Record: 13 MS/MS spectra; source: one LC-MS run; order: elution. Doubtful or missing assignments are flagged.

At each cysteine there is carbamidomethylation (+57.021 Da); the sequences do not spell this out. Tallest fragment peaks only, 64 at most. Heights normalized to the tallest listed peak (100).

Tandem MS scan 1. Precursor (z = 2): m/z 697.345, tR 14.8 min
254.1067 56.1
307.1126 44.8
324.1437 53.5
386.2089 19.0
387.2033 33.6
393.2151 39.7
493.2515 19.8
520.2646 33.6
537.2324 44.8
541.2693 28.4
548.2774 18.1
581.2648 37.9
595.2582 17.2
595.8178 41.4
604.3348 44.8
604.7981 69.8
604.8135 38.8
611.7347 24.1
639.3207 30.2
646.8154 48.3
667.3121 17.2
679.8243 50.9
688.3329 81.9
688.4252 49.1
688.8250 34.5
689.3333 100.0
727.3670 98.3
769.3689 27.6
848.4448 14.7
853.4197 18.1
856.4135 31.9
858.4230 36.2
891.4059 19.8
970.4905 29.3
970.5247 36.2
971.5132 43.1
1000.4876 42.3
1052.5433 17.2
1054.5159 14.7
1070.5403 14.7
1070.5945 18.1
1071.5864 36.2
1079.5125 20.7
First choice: WHTLEVSHQEK
Reliability: highly likely
Peak identities:
mz,ion
727.3670,y6
688.3329,precursor-H2O++
324.1437,b2
688.8250,precursor-NH3++
520.2646,b4-H2O
856.4135,y7
639.3207,a5
541.2693,y4
853.4197,b7
667.3121,b5
1052.5433,y9-H2O
1070.5403,y9

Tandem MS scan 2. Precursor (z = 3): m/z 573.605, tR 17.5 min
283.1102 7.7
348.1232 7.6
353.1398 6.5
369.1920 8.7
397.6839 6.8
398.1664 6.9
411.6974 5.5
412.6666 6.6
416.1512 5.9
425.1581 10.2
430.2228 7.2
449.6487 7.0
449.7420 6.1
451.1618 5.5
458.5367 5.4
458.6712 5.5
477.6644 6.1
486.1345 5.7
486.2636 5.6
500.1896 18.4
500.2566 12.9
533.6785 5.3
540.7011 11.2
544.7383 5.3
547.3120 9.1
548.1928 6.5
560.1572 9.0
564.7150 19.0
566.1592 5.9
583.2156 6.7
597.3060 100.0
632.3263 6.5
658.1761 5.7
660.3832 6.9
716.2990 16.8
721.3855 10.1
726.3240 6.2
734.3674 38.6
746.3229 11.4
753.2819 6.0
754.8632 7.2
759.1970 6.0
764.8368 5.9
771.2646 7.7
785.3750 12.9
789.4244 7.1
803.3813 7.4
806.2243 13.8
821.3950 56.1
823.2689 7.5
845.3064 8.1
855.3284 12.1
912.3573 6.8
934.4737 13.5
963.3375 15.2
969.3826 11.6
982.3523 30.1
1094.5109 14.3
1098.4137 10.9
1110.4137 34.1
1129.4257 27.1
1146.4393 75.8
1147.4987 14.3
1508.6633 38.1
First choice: IPGNNECISHPNNPR
Reliability: almost certain
Peak identities:
mz,ion
597.3060,y5
821.3950,y7
734.3674,y6
1508.6633,y13
1094.5109,y9
934.4737,y8
500.2566,y4
746.3229,y13-NH3++
369.1920,y3-NH3
803.3813,y7-H2O
726.3240,y12++

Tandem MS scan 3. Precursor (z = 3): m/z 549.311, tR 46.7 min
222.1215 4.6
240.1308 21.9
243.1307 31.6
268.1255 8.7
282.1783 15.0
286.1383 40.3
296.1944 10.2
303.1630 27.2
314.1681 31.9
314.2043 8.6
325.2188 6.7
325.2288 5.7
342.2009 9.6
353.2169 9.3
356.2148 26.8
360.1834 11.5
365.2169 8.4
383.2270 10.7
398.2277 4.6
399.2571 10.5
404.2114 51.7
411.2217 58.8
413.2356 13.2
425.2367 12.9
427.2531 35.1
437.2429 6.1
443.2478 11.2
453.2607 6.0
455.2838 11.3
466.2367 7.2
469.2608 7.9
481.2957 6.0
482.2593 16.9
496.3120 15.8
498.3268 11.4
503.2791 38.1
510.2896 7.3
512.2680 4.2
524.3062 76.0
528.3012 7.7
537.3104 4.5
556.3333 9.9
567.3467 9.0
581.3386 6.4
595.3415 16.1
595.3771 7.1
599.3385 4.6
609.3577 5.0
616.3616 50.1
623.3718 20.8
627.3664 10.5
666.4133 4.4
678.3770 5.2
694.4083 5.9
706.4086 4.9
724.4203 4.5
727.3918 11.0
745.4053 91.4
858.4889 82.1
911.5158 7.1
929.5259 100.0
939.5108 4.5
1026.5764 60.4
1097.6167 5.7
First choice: no peptide assigned

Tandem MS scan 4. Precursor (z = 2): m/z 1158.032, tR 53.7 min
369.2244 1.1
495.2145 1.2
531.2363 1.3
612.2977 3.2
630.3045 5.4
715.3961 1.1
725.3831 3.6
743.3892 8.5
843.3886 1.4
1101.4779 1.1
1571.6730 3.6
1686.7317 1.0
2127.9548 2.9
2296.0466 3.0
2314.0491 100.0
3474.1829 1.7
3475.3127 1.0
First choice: SDLAKDISEGESYCGNKSTPR via the M+1 peak
Reliability: less likely
Close rivals: KPRDEDSSDEVGLTCQHVSR [less likely]
More than one sequence is compatible with the scan.
Peak identities for the first candidate:
mz,ion
2314.0491,precursor
743.3892,b7
630.3045,b6
1571.6730,y14
725.3831,b7-H2O
612.2977,b6-H2O
715.3961,a7

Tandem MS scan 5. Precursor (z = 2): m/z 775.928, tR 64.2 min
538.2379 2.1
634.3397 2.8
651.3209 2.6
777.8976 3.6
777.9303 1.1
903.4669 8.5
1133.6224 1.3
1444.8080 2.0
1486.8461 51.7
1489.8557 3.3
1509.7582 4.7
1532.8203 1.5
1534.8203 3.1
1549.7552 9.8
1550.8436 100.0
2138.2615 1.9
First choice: FNRPFM(ox)VLIIER
Reliability: about even
Peak identities:
mz,ion
1550.8436,precursor
1133.6224,y9

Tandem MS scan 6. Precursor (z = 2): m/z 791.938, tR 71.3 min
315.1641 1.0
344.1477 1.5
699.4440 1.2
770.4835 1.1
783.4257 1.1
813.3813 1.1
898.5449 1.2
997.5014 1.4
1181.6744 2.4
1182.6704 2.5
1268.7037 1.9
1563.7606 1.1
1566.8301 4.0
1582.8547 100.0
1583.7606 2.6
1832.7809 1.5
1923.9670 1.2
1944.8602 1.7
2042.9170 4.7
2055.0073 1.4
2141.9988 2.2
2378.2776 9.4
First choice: KGESPWQALLLNAR
Reliability: highly likely
Peak identities:
mz,ion
1582.8547,precursor
1182.6704,y10 M+1
1181.6744,y10
1268.7037,y11
997.5014,b9
699.4440,y6
898.5449,y8
813.3813,b7
783.4257,precursor-NH3++
770.4835,y7
315.1641,b3

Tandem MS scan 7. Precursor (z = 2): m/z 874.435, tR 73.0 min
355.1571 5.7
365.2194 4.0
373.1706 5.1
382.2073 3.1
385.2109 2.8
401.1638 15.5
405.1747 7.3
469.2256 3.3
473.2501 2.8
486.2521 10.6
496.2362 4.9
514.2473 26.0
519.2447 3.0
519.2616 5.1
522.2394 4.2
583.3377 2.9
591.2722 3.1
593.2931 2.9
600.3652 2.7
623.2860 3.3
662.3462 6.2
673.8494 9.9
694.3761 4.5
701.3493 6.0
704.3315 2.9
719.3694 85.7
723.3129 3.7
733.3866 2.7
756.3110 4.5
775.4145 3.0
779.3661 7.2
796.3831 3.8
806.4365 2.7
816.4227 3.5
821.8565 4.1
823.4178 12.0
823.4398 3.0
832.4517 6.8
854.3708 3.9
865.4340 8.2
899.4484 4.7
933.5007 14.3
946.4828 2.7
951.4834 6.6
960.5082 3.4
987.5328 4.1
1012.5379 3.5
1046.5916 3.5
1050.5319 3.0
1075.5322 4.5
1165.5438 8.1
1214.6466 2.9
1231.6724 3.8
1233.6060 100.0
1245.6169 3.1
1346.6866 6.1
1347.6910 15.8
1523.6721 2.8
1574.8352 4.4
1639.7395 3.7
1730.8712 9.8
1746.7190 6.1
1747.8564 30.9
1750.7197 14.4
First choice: LNLLEDGTLM(ox)IQDTR
Reliability: less likely
Peak identities:
mz,ion
865.4340,precursor-H2O++
1165.5438,y10
779.3661,y6
1050.5319,y9
519.2447,y4
583.3377,b5
704.3315,y12++

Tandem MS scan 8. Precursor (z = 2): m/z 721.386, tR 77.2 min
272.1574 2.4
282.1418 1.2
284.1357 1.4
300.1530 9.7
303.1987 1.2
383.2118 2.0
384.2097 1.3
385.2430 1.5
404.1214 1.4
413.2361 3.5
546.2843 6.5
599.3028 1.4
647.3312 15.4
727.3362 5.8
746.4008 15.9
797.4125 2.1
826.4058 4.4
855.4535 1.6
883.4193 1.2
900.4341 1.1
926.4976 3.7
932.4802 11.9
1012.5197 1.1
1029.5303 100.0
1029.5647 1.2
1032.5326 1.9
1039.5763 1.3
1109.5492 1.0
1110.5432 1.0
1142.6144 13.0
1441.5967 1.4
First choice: EGLLPWVTGGEVGK
Reliability: almost certain
Peak identities:
mz,ion
1029.5303,y10
746.4008,y8
647.3312,y7
1142.6144,y11
932.4802,y9
300.1530,b3
546.2843,y6
413.2361,b4
272.1574,a3
385.2430,a4
284.1357,PW internal
303.1987,y3
282.1418,b3-H2O

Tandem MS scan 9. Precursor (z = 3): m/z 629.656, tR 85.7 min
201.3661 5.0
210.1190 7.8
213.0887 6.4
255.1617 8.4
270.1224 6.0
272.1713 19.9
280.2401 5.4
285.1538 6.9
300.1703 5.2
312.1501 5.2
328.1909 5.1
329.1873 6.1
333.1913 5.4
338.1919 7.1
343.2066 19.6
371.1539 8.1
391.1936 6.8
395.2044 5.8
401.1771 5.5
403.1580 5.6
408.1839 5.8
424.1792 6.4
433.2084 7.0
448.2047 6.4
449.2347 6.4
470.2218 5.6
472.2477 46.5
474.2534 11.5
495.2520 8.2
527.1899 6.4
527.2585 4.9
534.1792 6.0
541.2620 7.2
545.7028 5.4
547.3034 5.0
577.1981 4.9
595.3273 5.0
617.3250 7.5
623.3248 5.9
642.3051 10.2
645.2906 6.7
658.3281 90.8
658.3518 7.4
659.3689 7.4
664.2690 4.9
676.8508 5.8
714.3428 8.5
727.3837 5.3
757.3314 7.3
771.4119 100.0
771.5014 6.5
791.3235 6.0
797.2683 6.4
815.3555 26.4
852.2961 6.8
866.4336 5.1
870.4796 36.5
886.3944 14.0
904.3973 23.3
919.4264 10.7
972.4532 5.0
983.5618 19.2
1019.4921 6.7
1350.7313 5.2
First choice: FTDIGPDSALVIWEAPR
Reliability: highly likely
Peak identities:
mz,ion
771.4119,y6
658.3281,y5
472.2477,y4
870.4796,y7
815.3555,b8-H2O
904.3973,b9
272.1713,y2
343.2066,y3
983.5618,y8
886.3944,b9-H2O
371.1539,PDSA internal
300.1703,IW internal

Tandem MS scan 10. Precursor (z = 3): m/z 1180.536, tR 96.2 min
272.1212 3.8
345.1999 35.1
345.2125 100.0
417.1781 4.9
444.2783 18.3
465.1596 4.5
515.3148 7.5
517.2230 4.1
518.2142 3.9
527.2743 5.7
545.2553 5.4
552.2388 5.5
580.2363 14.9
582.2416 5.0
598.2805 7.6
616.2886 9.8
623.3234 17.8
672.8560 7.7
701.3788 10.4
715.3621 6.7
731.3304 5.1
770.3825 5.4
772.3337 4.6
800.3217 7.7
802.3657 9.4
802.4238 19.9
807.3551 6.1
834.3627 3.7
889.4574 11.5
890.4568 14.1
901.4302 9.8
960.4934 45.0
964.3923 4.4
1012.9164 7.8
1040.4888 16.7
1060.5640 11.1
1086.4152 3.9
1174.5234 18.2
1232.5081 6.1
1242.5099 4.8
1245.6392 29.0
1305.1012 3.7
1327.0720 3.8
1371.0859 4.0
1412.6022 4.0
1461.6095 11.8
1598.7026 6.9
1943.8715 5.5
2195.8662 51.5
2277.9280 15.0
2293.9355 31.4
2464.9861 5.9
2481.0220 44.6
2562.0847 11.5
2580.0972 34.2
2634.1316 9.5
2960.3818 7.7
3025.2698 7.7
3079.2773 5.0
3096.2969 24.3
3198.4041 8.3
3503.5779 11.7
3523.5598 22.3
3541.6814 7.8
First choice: GIDMYGYDGNDFLSFDDVNGVWVASTDAAVPTK
Reliability: highly likely
Peak identities:
mz,ion
345.2125,y3
2195.8662,b20
960.4934,y10
2481.0220,b22
2580.0972,b23
1245.6392,y12
3096.2969,b29
802.4238,y8
444.2783,y4
1174.5234,precursor-H2O+++
623.3234,y12++
2277.9280,b21-NH3
580.2363,b5
889.4574,y9
2562.0847,b23-H2O
701.3788,y7
672.8560,y13++
800.3217,b7
3025.2698,b28
515.3148,y5
3079.2773,b29-NH3
417.1781,b4
772.3337,a7
465.1596,SFDD internal
1086.4152,b10

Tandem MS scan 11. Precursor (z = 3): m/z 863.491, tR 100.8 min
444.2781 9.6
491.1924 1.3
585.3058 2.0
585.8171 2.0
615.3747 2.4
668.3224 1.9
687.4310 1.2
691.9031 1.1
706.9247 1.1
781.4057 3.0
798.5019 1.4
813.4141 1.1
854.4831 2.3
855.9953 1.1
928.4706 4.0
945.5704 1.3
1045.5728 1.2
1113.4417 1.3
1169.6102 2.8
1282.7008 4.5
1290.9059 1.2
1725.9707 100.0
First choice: TLKGKSIILVTHQLQVGSNWTHK
Reliability: about even
Peak identities:
mz,ion
928.4706,y8
1169.6102,y10
615.3747,b6
585.3058,y10++
668.3224,y5-NH3

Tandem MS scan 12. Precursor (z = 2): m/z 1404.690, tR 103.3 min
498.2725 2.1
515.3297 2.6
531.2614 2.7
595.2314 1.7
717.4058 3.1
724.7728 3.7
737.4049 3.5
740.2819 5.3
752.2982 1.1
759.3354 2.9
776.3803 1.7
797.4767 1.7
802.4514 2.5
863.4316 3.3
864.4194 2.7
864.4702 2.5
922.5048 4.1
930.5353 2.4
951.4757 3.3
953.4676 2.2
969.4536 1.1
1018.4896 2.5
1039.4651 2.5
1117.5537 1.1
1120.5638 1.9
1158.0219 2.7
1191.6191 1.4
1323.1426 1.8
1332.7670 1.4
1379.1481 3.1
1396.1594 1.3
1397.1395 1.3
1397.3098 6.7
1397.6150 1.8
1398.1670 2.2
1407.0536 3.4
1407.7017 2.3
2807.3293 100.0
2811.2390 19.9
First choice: TLEDPWNIMMVASEQAQFMANLIR
Reliability: highly likely
Peak identities:
mz,ion
717.4058,y6
515.3297,y4
864.4702,y7
1407.7017,y12
1191.6191,y10
1396.1594,precursor-NH3++
969.4536,b8

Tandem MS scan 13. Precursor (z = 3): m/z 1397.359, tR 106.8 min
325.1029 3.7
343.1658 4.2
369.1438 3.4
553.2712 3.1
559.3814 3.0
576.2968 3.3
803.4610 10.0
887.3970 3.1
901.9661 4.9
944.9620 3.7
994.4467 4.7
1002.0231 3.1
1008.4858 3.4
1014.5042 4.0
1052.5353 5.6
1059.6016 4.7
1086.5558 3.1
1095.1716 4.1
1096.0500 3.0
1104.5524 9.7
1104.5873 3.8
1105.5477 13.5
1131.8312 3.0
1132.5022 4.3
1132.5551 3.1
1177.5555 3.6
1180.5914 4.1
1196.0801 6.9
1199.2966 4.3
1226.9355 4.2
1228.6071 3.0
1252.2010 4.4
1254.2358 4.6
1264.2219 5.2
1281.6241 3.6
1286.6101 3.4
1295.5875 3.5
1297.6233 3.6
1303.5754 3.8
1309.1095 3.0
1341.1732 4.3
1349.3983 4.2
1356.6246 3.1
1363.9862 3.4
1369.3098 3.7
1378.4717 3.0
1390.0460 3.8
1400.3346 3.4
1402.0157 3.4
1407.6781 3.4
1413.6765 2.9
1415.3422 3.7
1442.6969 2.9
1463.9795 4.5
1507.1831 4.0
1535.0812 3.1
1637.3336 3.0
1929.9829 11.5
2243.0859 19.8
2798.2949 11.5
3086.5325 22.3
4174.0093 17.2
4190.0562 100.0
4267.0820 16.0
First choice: VSLEFSPSSAVPGEETIMQVTAQPESLCGVSAVDQSVLIK
Reliability: about even
Peak identities:
mz,ion
4190.0562,precursor
3086.5325,y29
2243.0859,b22-H2O
1929.9829,y18
1104.5524,b11
1059.6016,y10
576.2968,b5
1086.5558,b11-H2O
559.3814,y5

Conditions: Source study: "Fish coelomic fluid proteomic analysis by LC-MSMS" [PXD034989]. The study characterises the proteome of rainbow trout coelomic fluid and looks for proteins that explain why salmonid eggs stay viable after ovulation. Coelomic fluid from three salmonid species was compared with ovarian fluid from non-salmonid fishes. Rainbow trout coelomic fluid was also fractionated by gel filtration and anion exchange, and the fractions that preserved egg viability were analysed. Proteins were subjected to digestion with trypsin. These spectra were measured on timsTOF Pro.